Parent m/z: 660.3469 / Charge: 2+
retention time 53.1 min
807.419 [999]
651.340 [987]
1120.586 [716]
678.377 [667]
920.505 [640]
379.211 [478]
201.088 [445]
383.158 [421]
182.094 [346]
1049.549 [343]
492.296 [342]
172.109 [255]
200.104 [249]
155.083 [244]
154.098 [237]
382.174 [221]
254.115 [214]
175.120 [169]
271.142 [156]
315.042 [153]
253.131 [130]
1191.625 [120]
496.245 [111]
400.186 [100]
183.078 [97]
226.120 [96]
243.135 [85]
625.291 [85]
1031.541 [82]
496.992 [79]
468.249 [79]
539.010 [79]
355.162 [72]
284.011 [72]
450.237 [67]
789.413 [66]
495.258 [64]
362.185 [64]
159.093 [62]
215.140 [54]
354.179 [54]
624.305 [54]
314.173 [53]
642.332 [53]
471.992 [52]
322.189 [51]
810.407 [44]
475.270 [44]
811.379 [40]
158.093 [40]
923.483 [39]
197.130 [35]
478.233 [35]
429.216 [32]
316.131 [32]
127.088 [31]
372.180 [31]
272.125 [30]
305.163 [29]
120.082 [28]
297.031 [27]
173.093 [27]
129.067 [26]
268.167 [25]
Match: QAAEIEWLGFR 0.99
Modified residues: none; Theoretical neutral mass: 1318.6670 Da; Precursor mass error: +9.3 ppm; Share of listed intensity explained: 85%; Cleavages seen: 10 of 10
Peak annotations:
807.419 [999] "y6"
651.340 [987] "precursor-H2O^2+"
1120.586 [716] "y9"
678.377 [667] "y5"
920.505 [640] "y7"
379.211 [478] "y3"
201.088 [445] "internal AE"
383.158 [421] "b4-NH3"
182.094 [346] "b2-H2O"
1049.549 [343] "y8"
492.296 [342] "y4"
172.109 [255] "a2"
200.104 [249] "b2"
155.083 [244] "?"
154.098 [237] "?"
382.174 [221] "b4-H2O"
254.115 [214] "b3-NH3"
175.120 [169] "y1"
271.142 [156] "b3"
315.042 [153] "?"
253.131 [130] "b3-H2O"
1191.625 [120] "y10"
496.245 [111] "b5-NH3"
400.186 [100] "b4"
183.078 [97] "b2-NH3"
226.120 [96] "?"
243.135 [85] "internal EI"
625.291 [85] "b6-NH3"
1031.541 [82] "y8-H2O"
496.992 [79] "?"
468.249 [79] "?"
539.010 [79] "?"
355.162 [72] "?"
284.011 [72] "?"
450.237 [67] "?"
789.413 [66] "y6-H2O"
495.258 [64] "b5-H2O"
362.185 [64] "y3-NH3"
159.093 [62] "W immonium"
215.140 [54] "internal EI-CO"
354.179 [54] "?"
624.305 [54] "b6-H2O"
314.173 [53] "internal AEI"
642.332 [53] "?"
471.992 [52] "?"
322.189 [51] "y2"
810.407 [44] "?"
475.270 [44] "y4-NH3"
811.379 [40] "?"
158.093 [40] "y1-NH3"
923.483 [39] "?"
197.130 [35] "?"
478.233 [35] "?"
429.216 [32] "internal IEW"
316.131 [32] "internal EW"
127.088 [31] "?"
372.180 [31] "internal EIE"
272.125 [30] "internal AAE"
305.163 [29] "y2-NH3"
120.082 [28] "F immonium"
297.031 [27] "?"
173.093 [27] "internal AE-CO"
129.067 [26] "?"
268.167 [25] "?"

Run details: Source organism: Homo sapiens. How were the ions fragmented? By HCD.